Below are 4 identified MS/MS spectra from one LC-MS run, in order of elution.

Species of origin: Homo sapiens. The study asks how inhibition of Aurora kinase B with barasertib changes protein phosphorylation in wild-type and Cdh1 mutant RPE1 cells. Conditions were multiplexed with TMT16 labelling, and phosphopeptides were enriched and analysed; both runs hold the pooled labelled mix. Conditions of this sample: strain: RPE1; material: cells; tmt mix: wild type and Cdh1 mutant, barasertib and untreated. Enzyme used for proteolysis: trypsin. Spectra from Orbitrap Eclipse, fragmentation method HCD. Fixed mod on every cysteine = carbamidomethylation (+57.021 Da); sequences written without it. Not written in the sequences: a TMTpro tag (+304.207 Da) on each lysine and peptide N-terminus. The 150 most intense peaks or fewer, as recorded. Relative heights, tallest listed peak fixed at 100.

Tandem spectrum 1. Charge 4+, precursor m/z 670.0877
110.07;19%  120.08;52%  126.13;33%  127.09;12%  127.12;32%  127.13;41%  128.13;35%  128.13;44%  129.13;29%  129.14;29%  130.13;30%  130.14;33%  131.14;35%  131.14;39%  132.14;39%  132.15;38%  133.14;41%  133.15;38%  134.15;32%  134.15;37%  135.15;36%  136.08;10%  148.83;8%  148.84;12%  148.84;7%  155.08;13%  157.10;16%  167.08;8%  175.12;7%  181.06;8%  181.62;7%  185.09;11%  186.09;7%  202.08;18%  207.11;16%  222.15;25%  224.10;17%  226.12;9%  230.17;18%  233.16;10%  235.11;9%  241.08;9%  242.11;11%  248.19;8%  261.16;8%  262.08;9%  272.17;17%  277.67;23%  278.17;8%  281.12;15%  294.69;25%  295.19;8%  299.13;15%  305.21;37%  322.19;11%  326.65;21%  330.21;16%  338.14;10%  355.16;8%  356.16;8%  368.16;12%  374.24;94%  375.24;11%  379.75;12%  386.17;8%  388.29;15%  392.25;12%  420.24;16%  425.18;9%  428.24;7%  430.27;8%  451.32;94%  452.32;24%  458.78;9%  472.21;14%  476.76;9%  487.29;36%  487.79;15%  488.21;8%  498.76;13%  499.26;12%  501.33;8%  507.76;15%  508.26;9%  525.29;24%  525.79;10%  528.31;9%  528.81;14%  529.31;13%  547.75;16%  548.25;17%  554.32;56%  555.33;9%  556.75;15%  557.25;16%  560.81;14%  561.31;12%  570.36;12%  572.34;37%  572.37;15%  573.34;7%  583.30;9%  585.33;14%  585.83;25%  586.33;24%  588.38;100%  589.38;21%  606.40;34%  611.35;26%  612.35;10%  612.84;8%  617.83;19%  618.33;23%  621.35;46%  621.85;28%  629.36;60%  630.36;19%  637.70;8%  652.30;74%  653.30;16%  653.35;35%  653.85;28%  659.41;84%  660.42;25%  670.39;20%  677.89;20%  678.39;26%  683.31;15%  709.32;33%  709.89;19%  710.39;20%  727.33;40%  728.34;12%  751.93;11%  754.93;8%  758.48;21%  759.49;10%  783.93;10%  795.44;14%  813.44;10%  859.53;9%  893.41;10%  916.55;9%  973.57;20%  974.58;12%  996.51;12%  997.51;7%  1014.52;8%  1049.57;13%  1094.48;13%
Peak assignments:
m/z 110.07: immonium H
m/z 120.08: immonium F
m/z 126.13: tag reporter
m/z 127.09: int. GP-CO
m/z 127.12: tag reporter
m/z 127.13: tag reporter
m/z 128.13: tag reporter
m/z 128.13: tag reporter
m/z 129.13: tag reporter
m/z 129.14: tag reporter
m/z 130.13: tag reporter
m/z 130.14: tag reporter
m/z 131.14: tag reporter
m/z 131.14: tag reporter
m/z 132.14: tag reporter
m/z 132.15: tag reporter
m/z 133.14: tag reporter
m/z 133.15: tag reporter
m/z 134.15: tag reporter
m/z 134.15: tag reporter
m/z 135.15: tag reporter
m/z 155.08: int. GP
m/z 157.10: int. PS-CO
m/z 167.08: int. PS-H2O
m/z 185.09: int. PS
m/z 186.09: int. AN
m/z 202.08: int. SN
m/z 207.11: int. SF-CO
m/z 224.10: int. GPS-H2O
m/z 233.16: int. FL-CO
m/z 235.11: int. SF
m/z 242.11: int. GPS
m/z 261.16: int. FL
m/z 262.08: int. NM[Oxidation]
m/z 281.12: int. PSN-H2O
m/z 294.69: y2++
m/z 295.19: y2++ M+1
m/z 299.13: int. PSN
m/z 305.21: intact tag
m/z 330.21: y3++
m/z 356.16: int. GPSN
m/z 379.75: y4++
m/z 386.17: int. PSNS
m/z 430.27: y5++
m/z 451.32: y1
m/z 452.32: y1 M+1
m/z 458.78: y6++
m/z 472.21: b1
m/z 487.29: y7++
m/z 487.79: y7++ M+1
m/z 528.81: y8-CH4SO++
m/z 529.31: y8-CH4SO++ M+1
m/z 560.81: y8++
m/z 561.31: y8++ M+1
m/z 572.34: b3-H3PO4
m/z 573.34: b3-H3PO4 M+1
m/z 585.83: y9-CH4SO++
m/z 586.33: y9-CH4SO++ M+1
m/z 588.38: y2
m/z 589.38: y2 M+1
m/z 617.83: y9++
m/z 618.33: y9++ M+1
m/z 621.35: y10-CH4SO++
m/z 621.85: y10-CH4SO++ M+1
m/z 629.36: b4-H3PO4
m/z 630.36: b4-H3PO4 M+1
m/z 652.30: b3-H2O
m/z 653.30: b3-H2O M+1
m/z 653.35: y10++
m/z 653.85: y10++ M+1
m/z 659.41: y3
m/z 660.42: y3 M+1
m/z 677.89: y11-CH4SO++
m/z 678.39: y11-CH4SO++ M+1
m/z 709.32: b4-H2O
m/z 709.89: y11++
m/z 710.39: y11++ M+1
m/z 727.33: b4
m/z 728.34: b4 M+1
m/z 758.48: y4
m/z 759.49: y4 M+1
m/z 813.44: b6-H3PO4
m/z 859.53: y5
m/z 893.41: b6-H2O
m/z 916.55: y6
m/z 973.57: y7
m/z 974.58: y7 M+1
m/z 1014.52: b8-H3PO4
m/z 1094.48: b8-H2O
Candidate peptides:
1. S[Phospho]PTGPSNSFLANM[Oxidation]GGTVAHK [very strong]

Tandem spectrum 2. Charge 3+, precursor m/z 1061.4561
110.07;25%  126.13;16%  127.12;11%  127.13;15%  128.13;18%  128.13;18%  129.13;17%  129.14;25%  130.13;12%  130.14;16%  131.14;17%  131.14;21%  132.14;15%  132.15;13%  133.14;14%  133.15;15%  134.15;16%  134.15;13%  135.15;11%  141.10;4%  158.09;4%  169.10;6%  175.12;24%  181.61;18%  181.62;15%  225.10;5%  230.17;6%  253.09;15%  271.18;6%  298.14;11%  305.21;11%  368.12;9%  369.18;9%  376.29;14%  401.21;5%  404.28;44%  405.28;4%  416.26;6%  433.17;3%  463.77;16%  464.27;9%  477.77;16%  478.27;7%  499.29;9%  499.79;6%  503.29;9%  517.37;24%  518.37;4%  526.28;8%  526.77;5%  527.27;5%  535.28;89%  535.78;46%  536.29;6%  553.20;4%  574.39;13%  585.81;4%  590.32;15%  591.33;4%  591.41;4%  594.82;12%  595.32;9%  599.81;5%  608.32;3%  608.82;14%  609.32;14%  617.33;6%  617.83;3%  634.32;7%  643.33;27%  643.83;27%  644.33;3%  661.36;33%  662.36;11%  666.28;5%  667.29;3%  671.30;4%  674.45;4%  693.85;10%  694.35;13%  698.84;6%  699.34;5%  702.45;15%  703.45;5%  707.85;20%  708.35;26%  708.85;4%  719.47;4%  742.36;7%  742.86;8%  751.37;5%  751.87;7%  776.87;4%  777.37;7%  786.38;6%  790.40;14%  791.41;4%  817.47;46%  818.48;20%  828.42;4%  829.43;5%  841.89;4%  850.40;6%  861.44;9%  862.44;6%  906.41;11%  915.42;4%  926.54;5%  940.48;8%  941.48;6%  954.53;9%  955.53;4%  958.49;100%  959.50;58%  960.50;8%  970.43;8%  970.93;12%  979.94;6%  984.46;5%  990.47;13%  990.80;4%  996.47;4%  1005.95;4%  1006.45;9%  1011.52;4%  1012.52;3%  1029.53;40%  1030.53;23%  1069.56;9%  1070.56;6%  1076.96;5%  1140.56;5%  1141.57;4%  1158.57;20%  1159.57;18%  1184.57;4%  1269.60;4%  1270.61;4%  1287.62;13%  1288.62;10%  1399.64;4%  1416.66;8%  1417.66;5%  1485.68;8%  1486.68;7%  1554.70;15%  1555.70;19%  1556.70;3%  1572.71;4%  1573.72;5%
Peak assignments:
m/z 110.07: immonium H
m/z 126.13: tag reporter
m/z 127.12: tag reporter
m/z 127.13: tag reporter
m/z 128.13: tag reporter
m/z 128.13: tag reporter
m/z 129.13: tag reporter
m/z 129.14: tag reporter
m/z 130.13: tag reporter
m/z 130.14: tag reporter
m/z 131.14: tag reporter
m/z 131.14: tag reporter
m/z 132.14: tag reporter
m/z 132.15: tag reporter
m/z 133.14: tag reporter
m/z 133.15: tag reporter
m/z 134.15: tag reporter
m/z 134.15: tag reporter
m/z 135.15: tag reporter
m/z 141.10: int. AP-CO
m/z 158.09: y1-NH3
m/z 169.10: int. AP
m/z 175.12: y1
m/z 225.10: int. DH-CO
m/z 253.09: int. DH
m/z 271.18: y2-NH3
m/z 298.14: int. EAP
m/z 305.21: intact tag
m/z 368.12: int. DHD
m/z 369.18: int. EAPA
m/z 376.29: a1
m/z 404.28: b1
m/z 405.28: b1 M+1
m/z 416.26: y4
m/z 477.77: b6++
m/z 478.27: b6++ M+1
m/z 503.29: y5
m/z 517.37: b2
m/z 518.37: b2 M+1
m/z 526.28: b7-H2O++
m/z 535.28: b7++
m/z 535.78: b7++ M+1
m/z 536.29: b7++ M+2
m/z 574.39: b3
m/z 590.32: y6
m/z 591.33: y6 M+1
m/z 599.81: b8-H2O++
m/z 608.82: b8++
m/z 609.32: b8++ M+1
m/z 643.33: b9-H3PO4++
m/z 643.83: b9-H3PO4++ M+1
m/z 644.33: b9-H3PO4++ M+2
m/z 661.36: y7
m/z 662.36: y7 M+1
m/z 674.45: a4
m/z 702.45: b4
m/z 703.45: b4 M+1
m/z 707.85: b10-H3PO4++
m/z 708.35: b10-H3PO4++ M+1
m/z 708.85: b10-H3PO4++ M+2
m/z 751.37: b11-H3PO4++
m/z 751.87: b11-H3PO4++ M+1
m/z 790.40: y8
m/z 791.41: y8 M+1
m/z 817.47: b5
m/z 818.48: b5 M+1
m/z 861.44: y9
m/z 862.44: y9 M+1
m/z 926.54: a6
m/z 940.48: y10-H2O
m/z 954.53: b6
m/z 955.53: b6 M+1
m/z 958.49: y10
m/z 959.50: y10 M+1
m/z 960.50: y10 M+2
m/z 1011.52: y11-H2O
m/z 1012.52: y11-H2O M+1
m/z 1029.53: y11
m/z 1030.53: y11 M+1
m/z 1069.56: b7
m/z 1070.56: b7 M+1
m/z 1140.56: y12-H2O
m/z 1141.57: y12-H2O M+1
m/z 1158.57: y12
m/z 1159.57: y12 M+1
m/z 1269.60: y13-H2O
m/z 1270.61: y13-H2O M+1
m/z 1287.62: y13
m/z 1288.62: y13 M+1
m/z 1399.64: y14-NH3
m/z 1416.66: y14
m/z 1417.66: y14 M+1
m/z 1485.68: y15-H3PO4
m/z 1486.68: y15-H3PO4 M+1
m/z 1572.71: y16-H3PO4
m/z 1573.72: y16-H3PO4 M+1
Candidate peptides:
1. VIGQDHDFS[Phospho]ESS[Phospho]EEEAPAEASSGALR [strong]

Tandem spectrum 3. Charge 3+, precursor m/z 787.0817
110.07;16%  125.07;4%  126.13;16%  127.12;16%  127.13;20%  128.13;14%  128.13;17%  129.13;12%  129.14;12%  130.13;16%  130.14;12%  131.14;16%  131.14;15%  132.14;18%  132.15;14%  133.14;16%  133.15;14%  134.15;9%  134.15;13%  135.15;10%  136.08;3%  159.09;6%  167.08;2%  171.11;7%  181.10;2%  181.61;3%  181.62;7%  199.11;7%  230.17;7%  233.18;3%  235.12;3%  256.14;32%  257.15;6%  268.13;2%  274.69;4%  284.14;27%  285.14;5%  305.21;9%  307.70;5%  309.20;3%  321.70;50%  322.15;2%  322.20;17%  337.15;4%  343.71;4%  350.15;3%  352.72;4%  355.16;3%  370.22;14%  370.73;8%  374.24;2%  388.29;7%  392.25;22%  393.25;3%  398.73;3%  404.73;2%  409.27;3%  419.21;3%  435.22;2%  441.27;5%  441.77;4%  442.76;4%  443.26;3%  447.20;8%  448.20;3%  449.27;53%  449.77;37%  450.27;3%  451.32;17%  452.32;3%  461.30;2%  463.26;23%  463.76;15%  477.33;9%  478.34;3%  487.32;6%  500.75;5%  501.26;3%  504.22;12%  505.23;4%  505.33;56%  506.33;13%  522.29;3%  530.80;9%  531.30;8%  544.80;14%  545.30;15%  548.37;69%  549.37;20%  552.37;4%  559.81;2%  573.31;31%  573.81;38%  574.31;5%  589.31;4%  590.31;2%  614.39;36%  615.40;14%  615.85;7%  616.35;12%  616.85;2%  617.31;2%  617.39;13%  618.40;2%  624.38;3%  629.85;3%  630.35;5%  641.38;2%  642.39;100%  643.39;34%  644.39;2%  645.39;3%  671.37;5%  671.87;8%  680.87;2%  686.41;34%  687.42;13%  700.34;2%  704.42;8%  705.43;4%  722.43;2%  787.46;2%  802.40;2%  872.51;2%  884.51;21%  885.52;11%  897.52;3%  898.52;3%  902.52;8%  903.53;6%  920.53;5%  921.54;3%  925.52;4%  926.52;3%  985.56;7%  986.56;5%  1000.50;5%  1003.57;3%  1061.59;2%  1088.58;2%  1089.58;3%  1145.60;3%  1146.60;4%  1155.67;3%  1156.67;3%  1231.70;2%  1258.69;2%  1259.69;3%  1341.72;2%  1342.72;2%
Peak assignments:
m/z 110.07: immonium H
m/z 126.13: tag reporter
m/z 127.12: tag reporter
m/z 127.13: tag reporter
m/z 128.13: tag reporter
m/z 128.13: tag reporter
m/z 129.13: tag reporter
m/z 129.14: tag reporter
m/z 130.13: tag reporter
m/z 130.14: tag reporter
m/z 131.14: tag reporter
m/z 131.14: tag reporter
m/z 132.14: tag reporter
m/z 132.15: tag reporter
m/z 133.14: tag reporter
m/z 133.15: tag reporter
m/z 134.15: tag reporter
m/z 134.15: tag reporter
m/z 135.15: tag reporter
m/z 136.08: immonium Y
m/z 159.09: immonium W
m/z 171.11: int. GI
m/z 181.10: int. TP-H2O
m/z 199.11: int. TP
m/z 235.12: int. HP
m/z 256.14: int. PW-CO
m/z 257.15: int. PW-CO M+1
m/z 274.69: y2++
m/z 284.14: int. PW
m/z 285.14: int. PW M+1
m/z 305.21: intact tag
m/z 309.20: y3-H3PO4++
m/z 321.70: b3++
m/z 322.15: int. WY-CO
m/z 322.20: b3++ M+1
m/z 350.15: int. WY
m/z 352.72: y4-H3PO4++
m/z 370.22: b4++
m/z 370.73: b4++ M+1
m/z 392.25: b1
m/z 393.25: b1 M+1
m/z 435.22: int. YGIT
m/z 447.20: int. PWY
m/z 448.20: int. PWY M+1
m/z 451.32: y1
m/z 452.32: y1 M+1
m/z 463.26: b5++
m/z 463.76: b5++ M+1
m/z 477.33: a2
m/z 478.34: a2 M+1
m/z 487.32: b2-H2O
m/z 500.75: y6++
m/z 501.26: y6++ M+1
m/z 504.22: int. PWYG
m/z 505.23: int. PWYG M+1
m/z 505.33: b2
m/z 506.33: b2 M+1
m/z 544.80: b6++
m/z 545.30: b6++ M+1
m/z 548.37: y2
m/z 549.37: y2 M+1
m/z 573.31: b7++
m/z 573.81: b7++ M+1
m/z 574.31: b7++ M+2
m/z 614.39: a3
m/z 615.40: a3 M+1
m/z 617.31: int. PWYGI
m/z 617.39: y3-H3PO4
m/z 618.40: y3-H3PO4 M+1
m/z 624.38: b3-H2O
m/z 629.85: b8++
m/z 642.39: b3
m/z 643.39: b3 M+1
m/z 644.39: b3 M+2
m/z 671.37: b9-H2O++
m/z 671.87: b9-H2O++ M+1
m/z 704.42: y4-H3PO4
m/z 705.43: y4-H3PO4 M+1
m/z 802.40: y4
m/z 897.52: a5
m/z 898.52: a5 M+1
m/z 902.52: y6-H3PO4
m/z 903.53: y6-H3PO4 M+1
m/z 925.52: b5
m/z 926.52: b5 M+1
m/z 1000.50: y6
m/z 1003.57: y7-H3PO4
m/z 1088.58: b6
m/z 1089.58: b6 M+1
m/z 1145.60: b7
m/z 1146.60: b7 M+1
m/z 1258.69: b8
m/z 1259.69: b8 M+1
m/z 1341.72: b9-H2O
m/z 1342.72: b9-H2O M+1
Candidate peptides:
1. SLHPWYGITPTSS[Phospho]PK [very strong]

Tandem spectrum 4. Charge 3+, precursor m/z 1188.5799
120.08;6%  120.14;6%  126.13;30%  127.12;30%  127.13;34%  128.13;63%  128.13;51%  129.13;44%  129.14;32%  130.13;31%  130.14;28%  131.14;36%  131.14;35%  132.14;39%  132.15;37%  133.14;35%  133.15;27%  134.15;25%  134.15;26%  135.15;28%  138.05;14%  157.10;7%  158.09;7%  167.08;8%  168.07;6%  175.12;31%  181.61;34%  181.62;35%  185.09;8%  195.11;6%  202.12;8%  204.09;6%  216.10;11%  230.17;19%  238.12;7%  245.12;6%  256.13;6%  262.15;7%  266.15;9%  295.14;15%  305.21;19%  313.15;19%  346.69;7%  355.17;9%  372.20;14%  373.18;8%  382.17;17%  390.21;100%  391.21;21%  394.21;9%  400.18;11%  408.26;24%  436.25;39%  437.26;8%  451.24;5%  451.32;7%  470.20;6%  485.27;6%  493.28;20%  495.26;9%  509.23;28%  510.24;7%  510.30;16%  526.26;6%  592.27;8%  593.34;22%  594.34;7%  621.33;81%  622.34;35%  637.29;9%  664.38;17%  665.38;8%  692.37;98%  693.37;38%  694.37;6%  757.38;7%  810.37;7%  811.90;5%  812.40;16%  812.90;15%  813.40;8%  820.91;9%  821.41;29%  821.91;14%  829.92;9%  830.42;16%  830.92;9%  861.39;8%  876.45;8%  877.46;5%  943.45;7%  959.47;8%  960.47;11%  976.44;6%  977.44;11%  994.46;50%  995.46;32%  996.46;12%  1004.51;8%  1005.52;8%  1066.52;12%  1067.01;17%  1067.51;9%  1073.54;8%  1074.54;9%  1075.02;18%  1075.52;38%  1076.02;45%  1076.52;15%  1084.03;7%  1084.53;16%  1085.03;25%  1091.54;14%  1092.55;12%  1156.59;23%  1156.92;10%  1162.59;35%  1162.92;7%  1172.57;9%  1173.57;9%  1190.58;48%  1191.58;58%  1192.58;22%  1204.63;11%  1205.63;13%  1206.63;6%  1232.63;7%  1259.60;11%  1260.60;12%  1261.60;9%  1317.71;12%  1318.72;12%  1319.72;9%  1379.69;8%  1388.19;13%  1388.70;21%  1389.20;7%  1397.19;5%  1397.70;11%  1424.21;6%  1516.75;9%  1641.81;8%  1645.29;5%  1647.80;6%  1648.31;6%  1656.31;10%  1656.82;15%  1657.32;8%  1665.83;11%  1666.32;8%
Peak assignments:
m/z 120.08: immonium F
m/z 126.13: tag reporter
m/z 127.12: tag reporter
m/z 127.13: tag reporter
m/z 128.13: tag reporter
m/z 128.13: tag reporter
m/z 129.13: tag reporter
m/z 129.14: tag reporter
m/z 130.13: tag reporter
m/z 130.14: tag reporter
m/z 131.14: tag reporter
m/z 131.14: tag reporter
m/z 132.14: tag reporter
m/z 132.15: tag reporter
m/z 133.14: tag reporter
m/z 133.15: tag reporter
m/z 134.15: tag reporter
m/z 134.15: tag reporter
m/z 135.15: tag reporter
m/z 157.10: int. PS-CO
m/z 158.09: y1-NH3
m/z 167.08: int. PS-H2O
m/z 175.12: y1
m/z 185.09: int. PS
m/z 195.11: int. PP
m/z 216.10: int. SQ
m/z 238.12: int. APS-H2O
m/z 245.12: y2-NH3
m/z 256.13: int. APS
m/z 262.15: y2
m/z 266.15: int. PPA
m/z 295.14: int. PSQ-H2O
m/z 305.21: intact tag
m/z 313.15: int. PSQ
m/z 372.20: y3-H2O
m/z 373.18: y3-NH3
m/z 390.21: y3
m/z 391.21: y3 M+1
m/z 394.21: int. PPAQ
m/z 400.18: int. PSQS
m/z 408.26: a1
m/z 436.25: b1
m/z 437.26: b1 M+1
m/z 493.28: b2
m/z 509.23: int. PPAQD
m/z 510.24: int. PPAQD M+1
m/z 592.27: y5
m/z 593.34: a3
m/z 594.34: a3 M+1
m/z 621.33: b3
m/z 622.34: b3 M+1
m/z 637.29: int. PPAQDQ
m/z 664.38: a4
m/z 665.38: a4 M+1
m/z 692.37: b4
m/z 693.37: b4 M+1
m/z 694.37: b4 M+2
m/z 810.37: y7
m/z 820.91: y15-H3PO4++
m/z 861.39: y15-NH3++
m/z 876.45: b6
m/z 877.46: b6 M+1
m/z 976.44: y9-H2O
m/z 994.46: y9
m/z 995.46: y9 M+1
m/z 996.46: y9 M+2
m/z 1004.51: b7
m/z 1005.52: b7 M+1
m/z 1073.54: b8-H2O
m/z 1074.54: b8-H2O M+1
m/z 1075.02: y20-H3PO4++
m/z 1075.52: y10-H2O
m/z 1076.52: y10-H2O M+1
m/z 1091.54: b8
m/z 1092.55: b8 M+1
m/z 1172.57: y11-H2O
m/z 1173.57: y11-H2O M+1
m/z 1190.58: y11
m/z 1191.58: y11 M+1
m/z 1192.58: y11 M+2
m/z 1204.63: b9
m/z 1205.63: b9 M+1
m/z 1206.63: b9 M+2
m/z 1259.60: y12-H3PO4
m/z 1260.60: y12-H3PO4 M+1
m/z 1261.60: y12-H3PO4 M+2
m/z 1317.71: b10
m/z 1318.72: b10 M+1
m/z 1319.72: b10 M+2
Candidate peptides:
1. MGQAPSQSLLPPAQDQPRS[Phospho]PVPSAFSDQSR [very strong]